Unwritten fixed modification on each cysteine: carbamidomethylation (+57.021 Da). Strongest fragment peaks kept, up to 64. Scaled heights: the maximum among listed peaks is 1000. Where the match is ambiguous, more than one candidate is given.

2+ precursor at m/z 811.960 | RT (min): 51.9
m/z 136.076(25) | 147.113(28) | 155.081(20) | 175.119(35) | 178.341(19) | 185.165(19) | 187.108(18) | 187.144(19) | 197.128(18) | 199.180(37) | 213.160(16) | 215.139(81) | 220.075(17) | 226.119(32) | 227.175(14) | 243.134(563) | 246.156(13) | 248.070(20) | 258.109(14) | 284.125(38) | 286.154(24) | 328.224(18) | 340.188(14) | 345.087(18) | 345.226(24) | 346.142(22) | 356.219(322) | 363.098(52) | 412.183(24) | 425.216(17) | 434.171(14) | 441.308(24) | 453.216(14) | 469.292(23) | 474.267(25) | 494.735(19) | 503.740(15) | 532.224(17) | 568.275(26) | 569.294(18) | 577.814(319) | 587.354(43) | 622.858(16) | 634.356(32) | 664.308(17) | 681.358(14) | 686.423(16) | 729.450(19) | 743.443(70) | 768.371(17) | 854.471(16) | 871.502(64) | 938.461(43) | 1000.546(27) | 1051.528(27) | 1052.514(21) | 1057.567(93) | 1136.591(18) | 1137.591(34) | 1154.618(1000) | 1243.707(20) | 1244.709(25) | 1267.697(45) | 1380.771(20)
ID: LEIIPGEQGVIEVAR, 99%
PTMs: none; Molecular formula: C72H123N19O23; Share of listed intensity explained: 81%; Cleavages seen: 13 of 14
Assignments: y1+ = 175.12; y2+ = 246.16; y3+ = 345.23; y4+ = 474.27; y5+ = 587.35; y6+ = 686.42; y7+ = 743.44; y8+ = 871.50; y9+ = 1000.55; y10+ = 1057.57; y11+ = 1154.62; y11++ = 577.81; y12+ = 1267.70; y12++ = 634.36; b2+ = 243.13; b3+ = 356.22; y8-NH3+ = 854.47; y11-NH3+ = 1137.59; y11-NH3++ = 569.29; a2+ = 215.14; a3+ = 328.22; int. PG = 155.08; int. VI-CO = 185.17; int. II-CO = 199.18; int. VI = 213.16; int. II = 227.18; int. EQ = 258.11; int. PGE = 284.13; int. PGEQ = 412.18; int. PGEQGV = 568.28

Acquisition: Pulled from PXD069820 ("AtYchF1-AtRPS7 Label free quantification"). Organism(s): Arabidopsis thaliana. Recorded for this sample: material: whole seedlings; time: 11 days old. Cleaved with trypsin. Acquisition details: instrument Orbitrap Fusion Lumos, fragmentation HCD.